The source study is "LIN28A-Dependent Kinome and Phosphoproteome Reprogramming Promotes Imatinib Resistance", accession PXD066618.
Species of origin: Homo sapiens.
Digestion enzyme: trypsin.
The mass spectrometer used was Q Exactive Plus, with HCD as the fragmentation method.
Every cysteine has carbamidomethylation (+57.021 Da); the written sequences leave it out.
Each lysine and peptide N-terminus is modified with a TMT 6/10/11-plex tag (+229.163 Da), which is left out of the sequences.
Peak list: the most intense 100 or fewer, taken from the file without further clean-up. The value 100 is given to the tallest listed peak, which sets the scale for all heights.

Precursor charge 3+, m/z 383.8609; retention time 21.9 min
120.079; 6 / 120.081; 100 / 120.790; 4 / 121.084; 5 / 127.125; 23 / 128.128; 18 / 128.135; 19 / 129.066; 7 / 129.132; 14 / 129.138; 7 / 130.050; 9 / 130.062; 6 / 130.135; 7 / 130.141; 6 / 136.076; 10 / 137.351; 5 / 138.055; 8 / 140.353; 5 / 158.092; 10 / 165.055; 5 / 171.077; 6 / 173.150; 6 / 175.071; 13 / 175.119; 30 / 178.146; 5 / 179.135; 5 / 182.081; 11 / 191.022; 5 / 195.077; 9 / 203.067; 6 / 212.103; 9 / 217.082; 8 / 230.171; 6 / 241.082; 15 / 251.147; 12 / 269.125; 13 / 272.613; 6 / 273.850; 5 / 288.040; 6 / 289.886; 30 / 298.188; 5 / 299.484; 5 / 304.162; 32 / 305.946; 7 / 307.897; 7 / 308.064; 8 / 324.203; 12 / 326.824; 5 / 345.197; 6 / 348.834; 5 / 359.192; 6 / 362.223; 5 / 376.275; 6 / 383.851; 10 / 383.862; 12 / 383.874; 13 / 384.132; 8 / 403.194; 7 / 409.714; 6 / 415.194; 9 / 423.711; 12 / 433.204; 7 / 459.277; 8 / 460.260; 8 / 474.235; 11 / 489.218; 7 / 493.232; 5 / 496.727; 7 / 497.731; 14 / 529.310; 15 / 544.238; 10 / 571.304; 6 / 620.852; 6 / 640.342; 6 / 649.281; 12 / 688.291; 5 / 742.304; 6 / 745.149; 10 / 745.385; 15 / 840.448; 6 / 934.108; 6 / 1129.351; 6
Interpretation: DRSEEER [very high]
Error: -1.4 ppm; Matched intensity: 31%; Backbone bonds with an ion: 5 of 6; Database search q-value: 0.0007; From protein: Moesin (MSN, P26038); Protein positions: 502-508; Protein's organism: Homo sapiens
Peak assignments:
  127.125 reporter ion
  128.128 reporter ion
  128.135 reporter ion
  129.132 reporter ion
  129.138 reporter ion
  130.135 reporter ion
  130.141 reporter ion
  158.092 y1-17
  175.119 y1
  230.171 intact tag
  304.162 y2
  345.197 b1
  359.192 b4^2+
  383.862 precursor^3+
  403.194 y6^2+
  415.194 y3-18
  423.711 b5^2+
  433.204 y3
  544.238 y4-18
  571.304 b3-17
  649.281 y5